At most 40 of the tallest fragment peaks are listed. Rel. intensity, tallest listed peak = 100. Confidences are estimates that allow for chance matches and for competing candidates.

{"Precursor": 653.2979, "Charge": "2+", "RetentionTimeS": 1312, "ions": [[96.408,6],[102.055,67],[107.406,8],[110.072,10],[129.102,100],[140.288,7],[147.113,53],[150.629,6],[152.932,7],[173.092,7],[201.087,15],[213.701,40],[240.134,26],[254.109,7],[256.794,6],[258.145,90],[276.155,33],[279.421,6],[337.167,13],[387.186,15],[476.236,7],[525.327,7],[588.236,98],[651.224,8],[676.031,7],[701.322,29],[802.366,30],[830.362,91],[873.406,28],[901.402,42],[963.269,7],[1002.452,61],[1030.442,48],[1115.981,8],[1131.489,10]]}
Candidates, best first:
* SNRDDLEAEEK (0.99)
Formula: C51H84N16O24
Monoisotopic mass: 1304.5844 Da
Precursor mass error: -2.4 ppm
Bond coverage: 6 of 10
Taxon: Saccharomyces cerevisiae
Residues whose order the peaks leave open: S1-D5
Fragment assignments: y1 147.113, y2 276.155, y4 476.236, b5 588.236, b6 701.322, b7 830.362, b8 901.402, b9 1030.442, y1-H2O 129.102, y2-H2O 258.145, y3-H2O 387.186, a7 802.366, a8 873.406, a9 1002.452, internal EA-CO 173.092, internal EA 201.087, immonium E 102.055

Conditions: Taxon: Saccharomyces cerevisiae. The proteins were cleaved with trypsin. Analysis was carried out on Q Exactive HF.